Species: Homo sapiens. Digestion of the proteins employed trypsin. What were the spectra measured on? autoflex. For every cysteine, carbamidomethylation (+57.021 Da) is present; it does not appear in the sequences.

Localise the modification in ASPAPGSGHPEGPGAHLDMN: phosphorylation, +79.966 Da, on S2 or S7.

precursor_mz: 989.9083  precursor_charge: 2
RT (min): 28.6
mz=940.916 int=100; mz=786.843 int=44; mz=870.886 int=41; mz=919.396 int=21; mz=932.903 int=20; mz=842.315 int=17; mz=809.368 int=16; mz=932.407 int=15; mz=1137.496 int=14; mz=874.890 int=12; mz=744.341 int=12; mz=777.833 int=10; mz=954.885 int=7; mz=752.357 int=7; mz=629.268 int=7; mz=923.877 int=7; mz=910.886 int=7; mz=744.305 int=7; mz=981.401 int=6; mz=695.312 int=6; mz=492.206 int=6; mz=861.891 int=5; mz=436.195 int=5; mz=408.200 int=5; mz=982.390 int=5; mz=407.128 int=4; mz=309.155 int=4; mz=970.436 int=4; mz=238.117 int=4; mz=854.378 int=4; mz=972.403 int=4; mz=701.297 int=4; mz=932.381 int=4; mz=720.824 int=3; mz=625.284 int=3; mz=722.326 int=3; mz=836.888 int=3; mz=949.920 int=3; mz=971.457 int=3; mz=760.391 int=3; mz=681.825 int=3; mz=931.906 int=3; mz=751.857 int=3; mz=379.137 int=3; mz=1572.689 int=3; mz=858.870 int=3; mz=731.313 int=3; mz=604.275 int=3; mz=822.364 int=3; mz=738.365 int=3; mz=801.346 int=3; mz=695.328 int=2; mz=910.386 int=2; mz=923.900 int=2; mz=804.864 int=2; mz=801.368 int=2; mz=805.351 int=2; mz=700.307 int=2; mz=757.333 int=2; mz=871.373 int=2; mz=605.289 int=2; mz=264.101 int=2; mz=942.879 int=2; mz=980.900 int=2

Looking at b4 at 407.128, y16²⁺ at 786.843 and y18²⁺ at 870.886, the match is with S2, not with S7. The modification lies on S2, hence AS(+79.97)PAPGSGHPEGPGAHLDMN.

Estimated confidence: 99%
Matched peaks: 238.117: b3-H3PO4; 264.101: y2; 309.155: b4-H3PO4; 379.137: a4; 407.128: b4; 436.195: internal PGSGH; 492.206: y4; 629.268: y5; 695.312: b16-H3PO4²⁺; 700.307: y6; 701.297: y14-NH3²⁺; 744.305: b16²⁺; 744.341: b9-H3PO4; 751.857: b17-H3PO4²⁺; 757.333: y7; 777.833: y16-H2O²⁺; 786.843: y16²⁺; 809.368: b18-H3PO4²⁺; 822.364: y17²⁺; 842.315: b9; 854.378: y8; 861.891: y18-H2O²⁺; 870.886: y18²⁺; 874.890: b19-H3PO4²⁺; 923.877: b19²⁺; 940.916: precursor-H3PO4²⁺; 970.436: b11-H3PO4; 980.900: precursor-H2O²⁺; 981.401: precursor-NH3²⁺; 1137.496: y11; 1572.689: y16